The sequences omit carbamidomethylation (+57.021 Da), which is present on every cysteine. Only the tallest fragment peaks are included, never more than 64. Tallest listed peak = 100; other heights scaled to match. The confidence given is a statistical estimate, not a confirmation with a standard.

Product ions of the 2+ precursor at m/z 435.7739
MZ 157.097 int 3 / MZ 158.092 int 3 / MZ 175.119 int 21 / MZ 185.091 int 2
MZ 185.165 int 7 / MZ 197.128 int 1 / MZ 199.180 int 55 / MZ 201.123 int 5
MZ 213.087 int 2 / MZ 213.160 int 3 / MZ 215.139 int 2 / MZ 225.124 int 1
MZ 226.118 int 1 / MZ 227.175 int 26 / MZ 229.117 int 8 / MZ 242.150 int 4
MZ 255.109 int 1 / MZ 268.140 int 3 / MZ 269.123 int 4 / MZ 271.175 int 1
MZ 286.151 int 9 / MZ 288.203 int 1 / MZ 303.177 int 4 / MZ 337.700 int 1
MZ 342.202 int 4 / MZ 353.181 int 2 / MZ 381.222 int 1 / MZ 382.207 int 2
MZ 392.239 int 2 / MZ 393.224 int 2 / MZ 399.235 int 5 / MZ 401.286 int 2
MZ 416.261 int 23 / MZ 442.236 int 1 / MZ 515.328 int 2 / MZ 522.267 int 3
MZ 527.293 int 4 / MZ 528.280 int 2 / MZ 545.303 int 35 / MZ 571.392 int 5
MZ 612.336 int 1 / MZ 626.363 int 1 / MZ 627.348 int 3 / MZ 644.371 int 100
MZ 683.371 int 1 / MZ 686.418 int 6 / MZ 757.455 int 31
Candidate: ILVELQR (0.90)
Modifications: none
Formula: C39H71N11O11
Calculated mass: 869.5335 Da
Fragment assignments: 175.119 (y1+); 303.177 (y2+); 416.261 (y3+); 545.303 (y4+); 644.371 (y5+); 757.455 (y6+); 227.175 (b2+); 158.092 (y1-NH3+); 286.151 (y2-NH3+); 399.235 (y3-NH3+); 527.293 (y4-H2O+); 528.280 (y4-NH3+); 626.363 (y5-H2O+); 627.348 (y5-NH3+); 199.180 (a2+); 185.165 (internal LV-CO); 201.123 (internal VE-CO); 213.160 (internal LV); 229.117 (internal VE); 242.150 (internal LQ); 342.202 (internal LVE)
Probable second peptide in the scan: KPTGIDAVEFAR/3 at m/z 435.24, with 393.224 (y3+); 522.267 (y4+); 612.336 (b6+); 683.371 (b7+)

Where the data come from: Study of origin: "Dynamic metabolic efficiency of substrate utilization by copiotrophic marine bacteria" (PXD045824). Species in the dataset: Alteromonas macleodii and Ruegeria pomeroyi DSS-3. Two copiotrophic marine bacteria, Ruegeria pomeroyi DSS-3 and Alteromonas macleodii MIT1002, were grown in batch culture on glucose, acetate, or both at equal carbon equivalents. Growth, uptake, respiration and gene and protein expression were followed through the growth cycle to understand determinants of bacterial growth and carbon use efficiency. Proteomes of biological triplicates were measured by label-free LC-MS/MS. Sample conditions: strain: DSS-3; material: cells; medium: glucose + acetate. Enzyme: trypsin. Which instrument? Orbitrap Fusion.